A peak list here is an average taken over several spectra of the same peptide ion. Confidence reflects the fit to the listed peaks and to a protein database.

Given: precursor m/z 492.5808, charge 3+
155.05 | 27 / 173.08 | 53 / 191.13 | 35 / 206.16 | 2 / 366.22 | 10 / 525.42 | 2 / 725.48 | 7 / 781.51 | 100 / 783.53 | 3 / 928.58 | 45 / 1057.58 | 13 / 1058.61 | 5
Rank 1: EAFAEFGEVLHAR - 90%
Mods: none; Formula: C67H98N18O20; Calculated mass: 1474.7205 Da; Intensity explained: 75%
Fragment ions: y7 781.51; y8 928.58; y9 1057.58; y3-NH3 366.22; a2 173.08; y9 13C 1058.61

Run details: The sample is from Zea mays. The technique used to fragment the peptides was HCD. The fragment scans are low resolution (about ±0.5 m/z).